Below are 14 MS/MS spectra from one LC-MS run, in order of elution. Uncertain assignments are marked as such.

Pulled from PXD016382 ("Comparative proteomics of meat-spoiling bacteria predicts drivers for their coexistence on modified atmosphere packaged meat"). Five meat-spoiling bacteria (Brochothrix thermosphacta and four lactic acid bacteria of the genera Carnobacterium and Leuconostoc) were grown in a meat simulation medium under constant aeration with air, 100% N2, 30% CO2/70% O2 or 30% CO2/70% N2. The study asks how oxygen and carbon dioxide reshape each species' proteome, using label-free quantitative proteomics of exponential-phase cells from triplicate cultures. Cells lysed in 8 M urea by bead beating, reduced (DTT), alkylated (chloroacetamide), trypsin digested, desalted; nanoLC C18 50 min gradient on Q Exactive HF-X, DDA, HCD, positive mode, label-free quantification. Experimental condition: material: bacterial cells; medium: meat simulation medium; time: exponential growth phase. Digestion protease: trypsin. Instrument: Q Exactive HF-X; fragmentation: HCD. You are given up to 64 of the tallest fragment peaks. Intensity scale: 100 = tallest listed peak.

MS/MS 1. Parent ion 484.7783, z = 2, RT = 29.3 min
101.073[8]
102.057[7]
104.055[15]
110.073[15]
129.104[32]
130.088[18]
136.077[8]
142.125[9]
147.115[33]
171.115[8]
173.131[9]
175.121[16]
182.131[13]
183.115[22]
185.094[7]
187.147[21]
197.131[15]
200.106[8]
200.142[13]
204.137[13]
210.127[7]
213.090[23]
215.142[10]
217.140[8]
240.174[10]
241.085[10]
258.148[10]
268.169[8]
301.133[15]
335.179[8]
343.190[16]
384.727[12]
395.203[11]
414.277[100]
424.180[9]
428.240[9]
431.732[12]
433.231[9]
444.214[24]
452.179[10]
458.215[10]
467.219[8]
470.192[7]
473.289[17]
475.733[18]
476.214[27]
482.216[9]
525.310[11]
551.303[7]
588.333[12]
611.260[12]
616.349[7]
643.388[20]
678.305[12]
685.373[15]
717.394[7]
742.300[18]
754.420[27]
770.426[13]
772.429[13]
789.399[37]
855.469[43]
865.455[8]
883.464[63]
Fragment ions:
| m/z | ion |
|---|---|
| 147.115 | y1 |
| 414.277 | y4 |
| 643.388 | y6 |
| 772.429 | y7 |
| 855.469 | y8 |
| 428.240 | y8(2+) |
| 197.131 | b2 |
| 129.104 | y1-H2O |
| 130.088 | y1-NH3 |
| 525.310 | y5-NH3 |
| 754.420 | y7-H2O |
| 268.169 | internal PGI |
| 101.073 | immonium Q |
| 102.057 | immonium E |
Candidate peptides: {"IT[-18.0106]ETQPGIK": "75%", "ITE[-18.0106]TQPGIK": "15%"}

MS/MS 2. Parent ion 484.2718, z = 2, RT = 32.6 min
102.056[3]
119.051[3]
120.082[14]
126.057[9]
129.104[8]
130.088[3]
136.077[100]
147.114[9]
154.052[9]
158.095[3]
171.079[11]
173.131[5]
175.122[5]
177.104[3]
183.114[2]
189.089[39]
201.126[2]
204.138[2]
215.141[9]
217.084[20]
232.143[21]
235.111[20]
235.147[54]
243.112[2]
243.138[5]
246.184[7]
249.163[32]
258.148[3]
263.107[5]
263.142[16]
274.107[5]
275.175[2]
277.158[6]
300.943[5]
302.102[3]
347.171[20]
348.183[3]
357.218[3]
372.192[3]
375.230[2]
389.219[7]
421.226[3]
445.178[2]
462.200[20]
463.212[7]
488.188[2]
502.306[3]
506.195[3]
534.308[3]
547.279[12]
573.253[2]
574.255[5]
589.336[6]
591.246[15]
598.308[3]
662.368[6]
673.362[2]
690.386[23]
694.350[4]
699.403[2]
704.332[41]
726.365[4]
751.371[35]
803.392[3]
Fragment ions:
| m/z | ion |
|---|---|
| 147.114 | y1 |
| 275.175 | y2 |
| 389.219 | y3 |
| 502.306 | y4 |
| 589.336 | y5 |
| 690.386 | y6 |
| 277.158 | b2 |
| 129.104 | y1-H2O |
| 130.088 | y1-NH3 |
| 258.148 | y2-NH3 |
| 372.192 | y3-NH3 |
| 673.362 | y6-NH3 |
| 249.163 | a2 |
| 136.077 | immonium Y |
Candidate peptides: {"YLTSINQK picked at isotope +1": "95%"}
Modifications: none
Calculated mass: 965.5182 Da
Bond coverage: 6 of 7

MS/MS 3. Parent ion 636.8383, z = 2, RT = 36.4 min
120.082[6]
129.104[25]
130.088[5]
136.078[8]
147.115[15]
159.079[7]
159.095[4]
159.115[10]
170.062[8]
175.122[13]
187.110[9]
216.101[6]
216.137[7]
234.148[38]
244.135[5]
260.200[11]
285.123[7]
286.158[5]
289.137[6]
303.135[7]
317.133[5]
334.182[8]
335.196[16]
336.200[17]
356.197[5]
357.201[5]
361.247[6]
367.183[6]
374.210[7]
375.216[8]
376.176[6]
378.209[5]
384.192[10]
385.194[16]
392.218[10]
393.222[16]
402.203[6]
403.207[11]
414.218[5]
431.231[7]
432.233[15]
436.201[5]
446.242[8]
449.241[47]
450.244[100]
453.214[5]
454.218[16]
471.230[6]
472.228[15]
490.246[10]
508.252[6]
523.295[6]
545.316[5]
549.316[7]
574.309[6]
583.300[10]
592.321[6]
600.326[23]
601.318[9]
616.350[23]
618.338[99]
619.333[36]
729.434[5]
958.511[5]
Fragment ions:
| m/z | ion |
|---|---|
| 175.122 | y1 |
| 446.242 | y4 |
| 545.316 | y5 |
| 616.350 | y6 |
| 729.434 | y7 |
| 958.511 | y9 |
| 244.135 | b3 |
| 129.104 | a2 |
| 216.137 | a3 |
Candidate peptides: {"GVSAN[+0.9840]NIAVSSPR": "50%", "GVSANN[+0.9840]IAVSSPR": "30%"}

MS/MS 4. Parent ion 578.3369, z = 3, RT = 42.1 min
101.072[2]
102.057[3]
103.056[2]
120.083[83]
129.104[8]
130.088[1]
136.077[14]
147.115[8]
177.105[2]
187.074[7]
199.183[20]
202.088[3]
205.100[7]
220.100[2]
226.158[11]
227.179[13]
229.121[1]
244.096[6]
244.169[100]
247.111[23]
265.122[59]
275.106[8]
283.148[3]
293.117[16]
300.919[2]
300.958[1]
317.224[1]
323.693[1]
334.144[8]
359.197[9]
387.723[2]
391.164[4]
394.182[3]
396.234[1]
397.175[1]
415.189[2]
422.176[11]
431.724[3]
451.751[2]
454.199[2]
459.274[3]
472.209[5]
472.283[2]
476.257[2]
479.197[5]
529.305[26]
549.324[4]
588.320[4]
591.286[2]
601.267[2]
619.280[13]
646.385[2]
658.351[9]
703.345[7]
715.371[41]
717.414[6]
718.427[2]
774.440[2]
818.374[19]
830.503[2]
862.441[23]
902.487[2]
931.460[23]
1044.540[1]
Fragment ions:
| m/z | ion |
|---|---|
| 147.115 | y1 |
| 317.224 | y3 |
| 646.385 | y6 |
| 717.414 | y7 |
| 830.503 | y8 |
| 549.324 | b5 |
| 323.693 | b6(2+) |
| 774.440 | b7 |
| 387.723 | b7(2+) |
| 902.487 | b8 |
| 451.751 | b8(2+) |
| 129.104 | y1-H2O |
| 130.088 | y1-NH3 |
| 101.072 | immonium Q |
Candidate peptides: {"VLHQAPQQIATDIVAK picked at isotope +1": "90%"}
Modifications: none
Calculated mass: 1730.9679 Da
Bond coverage: 8 of 15
Protein match: Arginine--tRNA ligase (argS, A0A9Q3T0F8)
Location: 48-63

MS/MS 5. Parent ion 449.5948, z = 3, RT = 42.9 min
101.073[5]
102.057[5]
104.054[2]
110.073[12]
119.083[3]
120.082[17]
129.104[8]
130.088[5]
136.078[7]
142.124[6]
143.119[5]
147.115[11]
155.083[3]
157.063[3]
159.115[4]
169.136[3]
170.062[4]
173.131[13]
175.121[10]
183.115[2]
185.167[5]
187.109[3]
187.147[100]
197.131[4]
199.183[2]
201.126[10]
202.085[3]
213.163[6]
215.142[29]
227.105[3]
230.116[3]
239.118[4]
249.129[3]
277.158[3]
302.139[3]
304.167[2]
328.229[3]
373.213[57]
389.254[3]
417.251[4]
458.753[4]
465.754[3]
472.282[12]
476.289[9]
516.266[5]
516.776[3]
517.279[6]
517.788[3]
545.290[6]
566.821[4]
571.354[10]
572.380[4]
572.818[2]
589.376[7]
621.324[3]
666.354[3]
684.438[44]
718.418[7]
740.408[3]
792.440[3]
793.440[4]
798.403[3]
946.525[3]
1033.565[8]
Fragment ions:
| m/z | ion |
|---|---|
| 147.115 | y1 |
| 389.254 | y3 |
| 476.289 | y4 |
| 589.376 | y5 |
| 718.418 | y6 |
| 946.525 | y8 |
| 1033.565 | y9 |
| 566.821 | y10(2+) |
| 215.142 | b2 |
| 129.104 | y1-H2O |
| 130.088 | y1-NH3 |
| 197.131 | b2-H2O |
| 187.147 | a2 |
| 302.139 | internal VSD |
| 102.057 | immonium E |
Candidate peptides: {"LTVSDLELSGK[+57.0215]K": "75%"}

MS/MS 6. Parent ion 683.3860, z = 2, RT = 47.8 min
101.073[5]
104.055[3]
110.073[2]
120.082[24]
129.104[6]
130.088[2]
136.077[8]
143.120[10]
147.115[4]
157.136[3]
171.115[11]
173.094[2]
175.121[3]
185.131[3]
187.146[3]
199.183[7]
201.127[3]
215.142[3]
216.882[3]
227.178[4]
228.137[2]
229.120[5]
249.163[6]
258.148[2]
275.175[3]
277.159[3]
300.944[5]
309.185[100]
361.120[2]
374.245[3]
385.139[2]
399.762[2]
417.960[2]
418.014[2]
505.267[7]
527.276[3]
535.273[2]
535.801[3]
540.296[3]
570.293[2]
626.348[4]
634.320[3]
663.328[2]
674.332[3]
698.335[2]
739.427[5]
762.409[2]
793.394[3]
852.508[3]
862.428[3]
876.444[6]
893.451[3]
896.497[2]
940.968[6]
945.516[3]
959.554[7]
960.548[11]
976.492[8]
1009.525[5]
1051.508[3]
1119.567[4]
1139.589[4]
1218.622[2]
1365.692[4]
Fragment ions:
| m/z | ion |
|---|---|
| 147.115 | y1 |
| 275.175 | y2 |
| 540.296 | y4 |
| 1139.589 | y10 |
| 227.178 | b2 |
| 129.104 | y1-H2O |
| 130.088 | y1-NH3 |
| 258.148 | y2-NH3 |
| 199.183 | a2 |
| 101.073 | immonium Q |
| 110.073 | immonium H |
Candidate peptides: {"IINEATLAHQQK": "85%"}
Modifications: none
Calculated mass: 1364.7412 Da
Bond coverage: 4 of 11
Termini: one end was not made by the enzyme

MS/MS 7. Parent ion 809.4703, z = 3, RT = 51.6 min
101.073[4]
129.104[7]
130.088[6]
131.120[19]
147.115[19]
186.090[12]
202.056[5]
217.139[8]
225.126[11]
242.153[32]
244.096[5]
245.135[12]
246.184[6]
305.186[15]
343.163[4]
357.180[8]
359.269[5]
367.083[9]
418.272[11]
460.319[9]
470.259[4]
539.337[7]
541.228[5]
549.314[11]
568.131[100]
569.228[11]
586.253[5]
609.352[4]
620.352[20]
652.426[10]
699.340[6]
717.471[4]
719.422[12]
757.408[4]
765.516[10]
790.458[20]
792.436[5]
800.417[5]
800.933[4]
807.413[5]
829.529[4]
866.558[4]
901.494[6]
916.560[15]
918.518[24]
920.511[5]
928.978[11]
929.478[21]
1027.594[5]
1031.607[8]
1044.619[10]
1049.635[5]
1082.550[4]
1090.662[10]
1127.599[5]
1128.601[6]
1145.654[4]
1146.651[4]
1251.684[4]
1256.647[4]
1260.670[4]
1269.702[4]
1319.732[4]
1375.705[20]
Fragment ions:
| m/z | ion |
|---|---|
| 147.115 | y1 |
| 246.184 | y2 |
| 359.269 | y3 |
| 539.337 | b5 |
| 652.426 | b6 |
| 866.558 | b8 |
| 1269.702 | b12 |
| 129.104 | y1-H2O |
| 130.088 | y1-NH3 |
| 1251.684 | b12-H2O |
| 101.073 | immonium Q |
Candidate peptides: {"SRPVVLLTNDSSLQ[+0.9840]SQQLVLVK picked at isotope +1": "30%", "SRPVVLLTNDSSLQSQ[+0.9840]QLVLVK picked at isotope +1": "25%", "SRPVVLLTNDSSLQSQQ[+0.9840]LVLVK picked at isotope +1": "25%", "SRPVVLLTNDSSLQSQQLVLVK picked at isotope +2": "5%"}
Protein match: DNA polymerase III polC-type (KIJ12_08020, A0A9Q3SY34)
Location: 299-320

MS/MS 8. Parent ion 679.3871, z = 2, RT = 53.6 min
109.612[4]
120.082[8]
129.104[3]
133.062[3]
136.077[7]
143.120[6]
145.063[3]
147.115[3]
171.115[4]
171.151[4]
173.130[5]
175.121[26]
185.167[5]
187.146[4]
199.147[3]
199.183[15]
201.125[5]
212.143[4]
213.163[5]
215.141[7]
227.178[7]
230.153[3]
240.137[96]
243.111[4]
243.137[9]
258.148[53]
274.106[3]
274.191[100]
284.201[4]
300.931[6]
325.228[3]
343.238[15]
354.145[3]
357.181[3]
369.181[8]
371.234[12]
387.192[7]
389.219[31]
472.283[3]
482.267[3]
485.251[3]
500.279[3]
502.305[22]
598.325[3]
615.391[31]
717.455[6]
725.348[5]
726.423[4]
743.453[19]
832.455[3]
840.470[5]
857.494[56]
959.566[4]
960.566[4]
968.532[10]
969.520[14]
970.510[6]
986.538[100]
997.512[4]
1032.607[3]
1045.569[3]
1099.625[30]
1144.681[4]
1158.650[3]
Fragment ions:
| m/z | ion |
|---|---|
| 175.121 | y1 |
| 274.191 | y2 |
| 389.219 | y3 |
| 502.305 | y4 |
| 615.391 | y5 |
| 743.453 | y6 |
| 857.494 | y7 |
| 986.538 | y8 |
| 1099.625 | y9 |
| 145.063 | b2 |
| 258.148 | b3 |
| 371.234 | b4 |
| 500.279 | b5 |
| 726.423 | y6-NH3 |
| 840.470 | y7-NH3 |
| 968.532 | y8-H2O |
| 969.520 | y8-NH3 |
| 240.137 | b3-H2O |
| 482.267 | b5-H2O |
| 230.153 | a3 |
| 343.238 | a4 |
| 472.283 | a5 |
| 173.130 | internal SL-CO |
| 199.183 | internal LI-CO |
| 201.125 | internal SL |
| 215.141 | internal IE-CO |
| 227.178 | internal LI |
| 243.111 | internal NQ |
| 243.137 | internal IE |
| 357.181 | internal IEN |
Candidate peptides: {"GSLIENQLLDVR picked at isotope +1": "99%"}
Modifications: none
Calculated mass: 1355.7409 Da
Bond coverage: 10 of 11

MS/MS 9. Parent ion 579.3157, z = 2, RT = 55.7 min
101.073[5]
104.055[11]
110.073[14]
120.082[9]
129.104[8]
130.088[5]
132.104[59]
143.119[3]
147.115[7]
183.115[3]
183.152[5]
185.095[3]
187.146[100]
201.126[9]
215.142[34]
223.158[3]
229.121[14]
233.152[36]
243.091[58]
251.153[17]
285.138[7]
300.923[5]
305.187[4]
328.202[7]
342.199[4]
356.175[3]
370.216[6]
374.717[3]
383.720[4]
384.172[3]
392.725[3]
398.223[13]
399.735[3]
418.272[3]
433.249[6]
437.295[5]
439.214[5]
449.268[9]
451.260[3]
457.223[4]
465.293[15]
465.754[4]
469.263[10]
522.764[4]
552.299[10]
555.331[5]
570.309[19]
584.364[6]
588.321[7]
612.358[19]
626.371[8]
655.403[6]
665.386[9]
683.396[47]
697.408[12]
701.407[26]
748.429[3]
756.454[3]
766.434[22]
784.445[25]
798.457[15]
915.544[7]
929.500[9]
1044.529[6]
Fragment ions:
| m/z | ion |
|---|---|
| 147.115 | y1 |
| 305.187 | y3 |
| 418.272 | y4 |
| 555.331 | y5 |
| 626.371 | y6 |
| 697.408 | y7 |
| 798.457 | y8 |
| 399.735 | y8(2+) |
| 929.500 | y9 |
| 1044.529 | y10 |
| 522.764 | y10(2+) |
| 229.121 | b2 |
| 129.104 | y1-H2O |
| 130.088 | y1-NH3 |
| 201.126 | a2 |
| 570.309 | precursor-H2O(2+) |
| 104.055 | immonium M |
| 110.073 | immonium H |
Candidate peptides: {"LDMTAAHLSAK": "90%"}
Modifications: none
Calculated mass: 1156.5910 Da
Bond coverage: 9 of 10
Termini: one end was not made by the enzyme

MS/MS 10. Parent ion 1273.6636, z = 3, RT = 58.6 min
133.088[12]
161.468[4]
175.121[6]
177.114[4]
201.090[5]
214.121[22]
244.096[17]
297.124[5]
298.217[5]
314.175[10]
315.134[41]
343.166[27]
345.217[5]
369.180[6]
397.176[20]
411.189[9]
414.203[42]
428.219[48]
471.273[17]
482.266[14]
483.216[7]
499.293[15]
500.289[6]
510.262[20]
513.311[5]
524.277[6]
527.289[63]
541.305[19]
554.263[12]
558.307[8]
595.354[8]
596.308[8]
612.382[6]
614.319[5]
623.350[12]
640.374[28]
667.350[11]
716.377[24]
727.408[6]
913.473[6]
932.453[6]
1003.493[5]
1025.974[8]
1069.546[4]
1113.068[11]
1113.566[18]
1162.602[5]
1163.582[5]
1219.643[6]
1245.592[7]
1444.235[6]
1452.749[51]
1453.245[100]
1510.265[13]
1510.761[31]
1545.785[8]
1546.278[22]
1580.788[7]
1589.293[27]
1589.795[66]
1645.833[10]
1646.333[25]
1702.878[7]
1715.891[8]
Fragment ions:
| m/z | ion |
|---|---|
| 175.121 | y1 |
| 471.273 | y4 |
| 558.307 | y5 |
| 716.377 | y7 |
| 932.453 | y9 |
| 1003.493 | y10 |
| 1245.592 | y12 |
| 1715.891 | y16 |
| 1069.546 | y20(2+) |
| 1113.068 | y21(2+) |
| 1162.602 | y22(2+) |
| 1453.245 | y27(2+) |
| 1510.761 | y28(2+) |
| 1546.278 | y29(2+) |
| 1589.795 | y30(2+) |
| 1646.333 | y31(2+) |
| 1702.878 | y32(2+) |
| 214.121 | b2 |
| 343.166 | b3 |
| 414.203 | b4 |
| 527.289 | b5 |
| 640.374 | b6 |
| 727.408 | b7 |
| 913.473 | b9 |
| 1444.235 | y27-H2O(2+) |
| 1580.788 | y30-H2O(2+) |
| 397.176 | b4-NH3 |
| 510.262 | b5-NH3 |
| 623.350 | b6-NH3 |
| 499.293 | a5 |
| 612.382 | a6 |
| 201.090 | internal EA |
| 244.096 | internal NE |
| 297.124 | internal NEA-H2O |
| 298.217 | internal ALI |
| 314.175 | internal EAL |
| 315.134 | internal NEA |
| 428.219 | internal NEAL |
| 1113.566 | y21(2+)+i |
Candidate peptides: {"VNEALISADPQN[+0.9840]QLVSGLDHPFLLNQATDSASPQAR picked at isotope +1": "45%", "VNEALISADPQNQLVSGLDHPFLLNQATDSASPQAR picked at isotope +2": "15%", "VNEALISADPQNQ[+0.9840]LVSGLDHPFLLNQATDSASPQAR picked at isotope +1": "10%", "VNEALISADPQ[+0.9840]NQLVSGLDHPFLLNQATDSASPQAR picked at isotope +1": "10%"}

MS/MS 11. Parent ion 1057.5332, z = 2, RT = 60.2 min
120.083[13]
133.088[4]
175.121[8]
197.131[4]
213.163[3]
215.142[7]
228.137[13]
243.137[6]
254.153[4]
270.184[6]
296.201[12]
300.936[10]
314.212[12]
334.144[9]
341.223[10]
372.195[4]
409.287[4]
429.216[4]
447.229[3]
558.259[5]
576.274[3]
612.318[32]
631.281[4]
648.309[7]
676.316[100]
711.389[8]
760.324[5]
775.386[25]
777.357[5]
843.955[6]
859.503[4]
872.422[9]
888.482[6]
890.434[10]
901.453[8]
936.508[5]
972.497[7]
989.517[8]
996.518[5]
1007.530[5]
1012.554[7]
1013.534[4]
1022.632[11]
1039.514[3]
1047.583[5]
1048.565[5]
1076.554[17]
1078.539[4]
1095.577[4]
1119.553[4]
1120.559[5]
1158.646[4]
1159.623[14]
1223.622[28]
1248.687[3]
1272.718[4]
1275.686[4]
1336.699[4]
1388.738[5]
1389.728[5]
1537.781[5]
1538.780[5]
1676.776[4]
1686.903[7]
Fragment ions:
| m/z | ion |
|---|---|
| 175.121 | y1 |
| 676.316 | y5 |
| 775.386 | y6 |
| 989.517 | y8 |
| 1076.554 | y9 |
| 1223.622 | y10 |
| 612.318 | y10(2+) |
| 1336.699 | y11 |
| 1537.781 | y13 |
| 243.137 | b2 |
| 447.229 | b4 |
| 576.274 | b5 |
| 777.357 | b7 |
| 890.434 | b8 |
| 711.389 | y6-CH4SO |
| 972.497 | y8-NH3 |
| 1012.554 | y9-CH4SO |
| 1159.623 | y10-CH4SO |
| 1272.718 | y11-CH4SO |
| 372.195 | b3-H2O |
| 429.216 | b4-H2O |
| 558.259 | b5-H2O |
| 760.324 | b7-NH3 |
| 872.422 | b8-H2O |
| 215.142 | a2 |
| 197.131 | internal VP |
| 213.163 | internal IV |
| 228.137 | internal NI |
| 296.201 | internal TIV-H2O |
| 314.212 | internal TIV |
| 334.144 | internal FGE |
| 120.083 | immonium F |
| 1538.780 | y13+i |
Candidate peptides: {"EIFGESNIFSTIVPQM[+15.9949]ER picked at isotope +1": "98%"}
Modifications: oxidation on M16
Calculated mass: 2112.0198 Da
Bond coverage: 10 of 17
Protein match: Replication-associated protein (C122C_0155, A0ABM9V4Y4)
Location: 220-237

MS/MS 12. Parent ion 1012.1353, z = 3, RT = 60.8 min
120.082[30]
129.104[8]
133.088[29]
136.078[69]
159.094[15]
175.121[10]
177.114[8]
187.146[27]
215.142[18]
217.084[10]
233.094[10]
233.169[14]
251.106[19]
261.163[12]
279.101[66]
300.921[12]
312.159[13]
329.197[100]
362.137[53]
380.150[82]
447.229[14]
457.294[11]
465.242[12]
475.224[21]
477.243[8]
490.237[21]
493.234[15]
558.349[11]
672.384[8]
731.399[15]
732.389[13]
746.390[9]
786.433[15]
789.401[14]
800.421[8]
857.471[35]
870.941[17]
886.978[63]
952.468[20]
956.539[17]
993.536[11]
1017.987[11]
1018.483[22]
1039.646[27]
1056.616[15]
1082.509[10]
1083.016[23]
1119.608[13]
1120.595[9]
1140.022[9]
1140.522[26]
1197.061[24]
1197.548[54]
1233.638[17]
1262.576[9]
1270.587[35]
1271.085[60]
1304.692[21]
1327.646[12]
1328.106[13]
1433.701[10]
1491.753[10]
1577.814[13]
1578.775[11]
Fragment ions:
| m/z | ion |
|---|---|
| 175.121 | y1 |
| 329.197 | y3 |
| 457.294 | y4 |
| 558.349 | y5 |
| 672.384 | y6 |
| 786.433 | y7 |
| 857.471 | y8 |
| 956.539 | y9 |
| 1119.608 | y10 |
| 1233.638 | y11 |
| 1304.692 | y12 |
| 1577.814 | y14 |
| 789.401 | y14(2+) |
| 870.941 | y15(2+) |
| 952.468 | y16(2+) |
| 1017.987 | y17(2+) |
| 1082.509 | y18(2+) |
| 1140.022 | y19(2+) |
| 1197.061 | y20(2+) |
| 1270.587 | y21(2+) |
| 279.101 | b2 |
| 380.150 | b3 |
| 493.234 | b4 |
| 362.137 | b3-H2O |
| 475.224 | b4-H2O |
| 251.106 | a2 |
| 465.242 | a4 |
| 187.146 | internal TL-CO |
| 215.142 | internal TL |
| 217.084 | internal DT |
| 233.169 | internal LF-CO |
| 261.163 | internal LF |
| 477.243 | internal DTLF |
| 490.237 | internal LFND |
| 120.082 | immonium F |
| 136.078 | immonium Y |
| 159.094 | immonium W |
| 1018.483 | y17(2+)+i |
| 1083.016 | y18(2+)+i |
| 1140.522 | y19(2+)+i |
| 1271.085 | y21(2+)+i |
Candidate peptides: {"YDTLFNDEMYYSWANYVANNTKPGR picked at isotope +2": "70%", "YDTLFN[+0.9840]DEMYYSWANYVANNTKPGR picked at isotope +1": "30%"}

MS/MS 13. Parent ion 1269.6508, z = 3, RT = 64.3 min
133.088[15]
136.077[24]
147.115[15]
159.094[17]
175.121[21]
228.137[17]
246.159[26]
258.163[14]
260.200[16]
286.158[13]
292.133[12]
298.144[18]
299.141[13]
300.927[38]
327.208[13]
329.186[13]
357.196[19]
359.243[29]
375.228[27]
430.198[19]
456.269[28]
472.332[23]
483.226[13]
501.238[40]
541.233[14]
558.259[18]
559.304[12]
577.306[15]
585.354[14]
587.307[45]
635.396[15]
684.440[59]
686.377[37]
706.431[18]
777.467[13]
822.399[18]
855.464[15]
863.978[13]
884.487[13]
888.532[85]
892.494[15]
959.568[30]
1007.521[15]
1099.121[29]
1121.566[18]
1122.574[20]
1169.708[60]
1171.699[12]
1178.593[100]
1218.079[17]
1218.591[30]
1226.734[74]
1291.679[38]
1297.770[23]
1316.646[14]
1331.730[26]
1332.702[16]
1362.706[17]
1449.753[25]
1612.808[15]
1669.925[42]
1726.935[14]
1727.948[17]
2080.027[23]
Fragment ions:
| m/z | ion |
|---|---|
| 175.121 | y1 |
| 246.159 | y2 |
| 359.243 | y3 |
| 472.332 | y4 |
| 635.396 | y5 |
| 706.431 | y6 |
| 777.467 | y7 |
| 892.494 | y8 |
| 1007.521 | y9 |
| 1121.566 | y10 |
| 1178.593 | y11 |
| 1291.679 | y12 |
| 1362.706 | y13 |
| 1449.753 | y14 |
| 1612.808 | y15 |
| 577.306 | b6 |
| 559.304 | b6-H2O |
| 329.186 | internal INT |
| 136.077 | immonium Y |
| 1122.574 | y10+i |
Candidate peptides: {"IFSSAAYNNLDIYQINTTYYSALGNDDAAYLLAR picked at isotope +2": "65%", "IFSSAAYN[+0.9840]NLDIYQINTTYYSALGNDDAAYLLAR picked at isotope +1": "10%", "IFSSAAYNNLDIYQIN[+0.9840]TTYYSALGNDDAAYLLAR picked at isotope +1": "5%", "IFSSAAYNN[+0.9840]LDIYQINTTYYSALGNDDAAYLLAR picked at isotope +1": "5%"}

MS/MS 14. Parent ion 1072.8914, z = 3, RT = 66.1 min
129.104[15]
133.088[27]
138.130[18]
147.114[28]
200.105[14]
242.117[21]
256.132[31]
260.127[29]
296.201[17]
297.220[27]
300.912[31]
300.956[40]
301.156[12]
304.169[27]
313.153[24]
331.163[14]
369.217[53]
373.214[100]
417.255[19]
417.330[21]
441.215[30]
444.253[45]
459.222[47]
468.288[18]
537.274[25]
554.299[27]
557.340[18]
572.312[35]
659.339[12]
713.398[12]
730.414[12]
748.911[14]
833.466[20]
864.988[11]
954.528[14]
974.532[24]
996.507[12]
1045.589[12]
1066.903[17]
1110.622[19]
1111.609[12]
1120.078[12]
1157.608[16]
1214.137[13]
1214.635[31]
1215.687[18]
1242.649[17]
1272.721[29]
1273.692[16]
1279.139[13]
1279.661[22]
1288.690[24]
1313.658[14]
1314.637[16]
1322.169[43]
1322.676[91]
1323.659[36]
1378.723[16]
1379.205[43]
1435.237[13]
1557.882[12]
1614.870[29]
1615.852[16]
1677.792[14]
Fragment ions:
| m/z | ion |
|---|---|
| 147.114 | y1 |
| 373.214 | y3 |
| 444.253 | y4 |
| 557.340 | y5 |
| 1110.622 | y10 |
| 748.911 | y14(2+) |
| 954.528 | y18(2+) |
| 1214.137 | y22(2+) |
| 1322.169 | y24(2+) |
| 1378.723 | y25(2+) |
| 260.127 | b3 |
| 331.163 | b4 |
| 459.222 | b5 |
| 572.312 | b6 |
| 659.339 | b7 |
| 129.104 | y1-H2O |
| 1313.658 | y24-NH3(2+) |
| 242.117 | b3-H2O |
| 313.153 | b4-H2O |
| 441.215 | b5-H2O |
| 554.299 | b6-H2O |
| 301.156 | internal TAQ |
| 1214.635 | y22(2+)+i |
| 1322.676 | y24(2+)+i |
Candidate peptides: {"TGTAQISENNQYLQGLSN[+0.9840]AIHSVMVLAPEK picked at isotope +2": "35%", "TGTAQISENNQYLQ[+0.9840]GLSNAIHSVMVLAPEK picked at isotope +2": "30%", "TGTAQISENN[+0.9840]QYLQGLSNAIHSVMVLAPEK picked at isotope +2": "10%", "TGTAQISEN[+0.9840]NQYLQGLSNAIHSVMVLAPEK picked at isotope +2": "10%"}
Protein match: PASTA domain-containing protein (KIJ12_08555, A0A9Q3SZ38)
Location: 531-560